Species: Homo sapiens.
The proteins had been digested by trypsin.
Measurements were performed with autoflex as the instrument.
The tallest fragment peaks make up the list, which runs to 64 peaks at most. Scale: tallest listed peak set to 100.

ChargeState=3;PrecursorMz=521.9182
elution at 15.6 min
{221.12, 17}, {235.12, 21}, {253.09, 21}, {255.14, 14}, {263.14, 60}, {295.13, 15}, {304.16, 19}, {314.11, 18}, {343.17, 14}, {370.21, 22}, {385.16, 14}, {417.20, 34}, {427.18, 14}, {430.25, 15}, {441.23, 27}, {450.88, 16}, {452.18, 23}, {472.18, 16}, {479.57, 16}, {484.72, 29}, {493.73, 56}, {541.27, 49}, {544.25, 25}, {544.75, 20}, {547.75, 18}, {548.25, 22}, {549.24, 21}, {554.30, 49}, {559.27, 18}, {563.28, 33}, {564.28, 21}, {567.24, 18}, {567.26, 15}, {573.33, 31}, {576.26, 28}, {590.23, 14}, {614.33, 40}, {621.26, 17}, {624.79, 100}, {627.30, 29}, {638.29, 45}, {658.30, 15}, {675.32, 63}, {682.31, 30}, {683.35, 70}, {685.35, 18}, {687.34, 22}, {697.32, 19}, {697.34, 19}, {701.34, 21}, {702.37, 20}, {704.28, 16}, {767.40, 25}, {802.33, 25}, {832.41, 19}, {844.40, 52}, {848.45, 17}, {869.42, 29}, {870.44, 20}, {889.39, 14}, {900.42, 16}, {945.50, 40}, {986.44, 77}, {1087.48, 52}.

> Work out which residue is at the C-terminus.
Residue: phenylalanine (F).

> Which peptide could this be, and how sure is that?
TLTPGGHAEHDGKPF, high, 99%

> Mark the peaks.
| m/z | ion |
|---|---|
| 263.14 | y2 +PF |
| 563.28 | y5 +DGK |
| 900.42 | y8 +AEH |
| 547.75 | y10^2 +GH |
| 576.26 | y11^2 +G |
| 624.79 | y12^2 +P |
| 675.32 | y13^2 +T |
| 430.25 | y4-H2O |
| 567.26 | y11-H2O^2 |
| 548.25 | y10^2 13C |

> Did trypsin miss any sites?
Missed cleavages: none.